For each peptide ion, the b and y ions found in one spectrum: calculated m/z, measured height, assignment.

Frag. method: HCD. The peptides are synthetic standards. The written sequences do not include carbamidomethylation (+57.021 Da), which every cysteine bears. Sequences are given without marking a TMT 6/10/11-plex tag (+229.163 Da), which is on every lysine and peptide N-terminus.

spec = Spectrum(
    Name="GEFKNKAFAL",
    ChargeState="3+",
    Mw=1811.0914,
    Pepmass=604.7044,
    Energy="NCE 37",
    ions=[(132.102, 250, "y1"), (203.139, 250, "y2"), (287.192, 375, "b1"), (416.234, 999, "b2"), (460.784, 375, "b4(2+)"), (517.805, 437, "b5(2+)"), (563.303, 187, "b3"), (625.405, 187, "y7(2+)"), (696.434, 125, "b6(2+)"), (698.939, 500, "y8(2+)"), (731.953, 187, "b7(2+)"), (763.461, 811, "y9(2+)"), (778.502, 187, "y5"), (805.487, 125, "b8(2+)"), (892.545, 250, "y6")]
)

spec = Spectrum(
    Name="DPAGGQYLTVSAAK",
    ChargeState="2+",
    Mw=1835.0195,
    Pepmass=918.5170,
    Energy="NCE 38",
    ions=[(345.197, 999, "b1"), (376.276, 330, "y1"), (442.250, 70, "b2"), (447.313, 220, "y2"), (513.287, 110, "b3"), (518.350, 150, "y3"), (570.308, 80, "b4"), (605.382, 350, "y4"), (627.330, 80, "b5"), (704.450, 140, "y5"), (746.422, 30, "y13(2+)"), (755.389, 200, "b6"), (805.498, 190, "y6"), (1031.536, 100, "b8"), (1081.646, 60, "y8"), (1132.584, 70, "b9"), (1209.704, 10, "y9"), (1231.652, 40, "b10"), (1266.725, 20, "y10"), (1318.684, 30, "b11"), (1323.747, 30, "y11"), (1389.721, 10, "b12"), (1394.784, 10, "y12"), (1460.758, 20, "b13"), (1491.837, 110, "y13")]
)

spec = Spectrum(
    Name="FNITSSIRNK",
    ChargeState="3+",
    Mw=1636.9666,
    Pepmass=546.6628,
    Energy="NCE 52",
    ions=[(376.276, 250, "y1"), (377.239, 400, "b1"), (490.319, 210, "y2"), (491.282, 999, "b2"), (604.366, 190, "b3"), (705.413, 90, "b4"), (792.445, 50, "b5"), (879.477, 30, "b6")]
)